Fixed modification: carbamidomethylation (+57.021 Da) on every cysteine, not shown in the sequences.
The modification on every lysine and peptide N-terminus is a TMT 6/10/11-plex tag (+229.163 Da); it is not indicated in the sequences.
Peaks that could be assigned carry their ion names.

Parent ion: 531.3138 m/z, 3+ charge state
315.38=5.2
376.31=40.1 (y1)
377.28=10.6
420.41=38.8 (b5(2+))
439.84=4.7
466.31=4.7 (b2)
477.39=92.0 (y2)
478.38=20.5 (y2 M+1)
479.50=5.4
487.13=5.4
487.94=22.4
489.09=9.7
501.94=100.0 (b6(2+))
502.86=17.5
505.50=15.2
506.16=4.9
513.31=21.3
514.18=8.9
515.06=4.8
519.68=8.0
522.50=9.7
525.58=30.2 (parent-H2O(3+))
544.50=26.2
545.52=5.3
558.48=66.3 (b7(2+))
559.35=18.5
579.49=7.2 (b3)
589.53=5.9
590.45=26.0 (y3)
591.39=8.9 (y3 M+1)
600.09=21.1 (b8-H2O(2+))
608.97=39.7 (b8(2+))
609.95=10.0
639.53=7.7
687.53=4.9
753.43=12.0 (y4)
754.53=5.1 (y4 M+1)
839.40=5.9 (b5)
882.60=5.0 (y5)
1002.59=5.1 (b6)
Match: VHLMEYITK
P(correct): 0.99
Modified residues: only the fixed ones
Elemental formula: C68[13C]8H124N14[15N]2O18S
Calculated monoisotopic mass: 1590.9209 Da
Backbone bonds with an ion: 7 of 8
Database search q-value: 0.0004

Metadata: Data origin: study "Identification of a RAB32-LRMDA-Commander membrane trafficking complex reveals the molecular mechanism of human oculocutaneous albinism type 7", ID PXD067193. The sample derives from Homo sapiens. Recorded for this sample: material: GFP-trap pulldown from cultured cells; treatment: GFP-trap pull-down; method: TMT 10plex, high-pH fractionated, SPS-MS3, Proteome Discoverer result file. Peptides were produced with trypsin as the protease. The peptide ions were fragmented by CID. Low-resolution MS/MS; allow 0.5 m/z on fragment masses.